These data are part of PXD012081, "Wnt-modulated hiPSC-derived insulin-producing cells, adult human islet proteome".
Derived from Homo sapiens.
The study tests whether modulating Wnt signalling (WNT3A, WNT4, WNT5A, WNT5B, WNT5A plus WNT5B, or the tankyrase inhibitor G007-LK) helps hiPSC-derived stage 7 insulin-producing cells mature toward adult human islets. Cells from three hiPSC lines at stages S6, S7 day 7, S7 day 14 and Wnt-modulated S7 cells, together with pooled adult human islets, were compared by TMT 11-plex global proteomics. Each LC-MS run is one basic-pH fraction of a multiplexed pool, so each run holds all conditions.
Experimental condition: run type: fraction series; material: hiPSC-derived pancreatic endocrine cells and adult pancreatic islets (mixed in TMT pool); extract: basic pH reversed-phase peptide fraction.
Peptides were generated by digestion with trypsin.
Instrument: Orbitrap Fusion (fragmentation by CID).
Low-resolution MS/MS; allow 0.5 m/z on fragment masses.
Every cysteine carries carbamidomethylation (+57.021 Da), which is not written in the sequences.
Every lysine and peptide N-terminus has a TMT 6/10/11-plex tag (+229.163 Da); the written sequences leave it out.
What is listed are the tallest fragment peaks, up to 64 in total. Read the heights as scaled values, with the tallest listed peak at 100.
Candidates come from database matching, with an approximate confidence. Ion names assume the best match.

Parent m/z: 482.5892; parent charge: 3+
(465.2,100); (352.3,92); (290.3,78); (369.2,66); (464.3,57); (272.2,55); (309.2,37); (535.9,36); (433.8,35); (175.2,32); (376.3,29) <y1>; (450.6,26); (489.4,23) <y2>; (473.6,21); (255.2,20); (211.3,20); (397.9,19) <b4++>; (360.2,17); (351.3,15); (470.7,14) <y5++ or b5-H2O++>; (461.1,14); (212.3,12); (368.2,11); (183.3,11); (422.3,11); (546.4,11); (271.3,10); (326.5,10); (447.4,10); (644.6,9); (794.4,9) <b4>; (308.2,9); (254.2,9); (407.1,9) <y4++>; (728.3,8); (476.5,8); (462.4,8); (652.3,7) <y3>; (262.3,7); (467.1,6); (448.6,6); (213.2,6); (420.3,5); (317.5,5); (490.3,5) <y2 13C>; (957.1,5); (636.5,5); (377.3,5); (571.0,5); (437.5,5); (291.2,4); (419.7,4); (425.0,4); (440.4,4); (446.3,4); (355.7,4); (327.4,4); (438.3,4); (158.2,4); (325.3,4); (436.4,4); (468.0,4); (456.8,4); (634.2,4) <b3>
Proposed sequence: M(+15.99)EQCYLK (very likely)
Chemical formula: C57[13C]8H106N12[15N]2O18S2; Theoretical neutral mass: 1444.7460 Da; Precursor mass error: -0.2 ppm; Explained intensity: 11%; Bonds covered: 4 of 6; From protein: Fibrillin-2 (FBN2, P35556)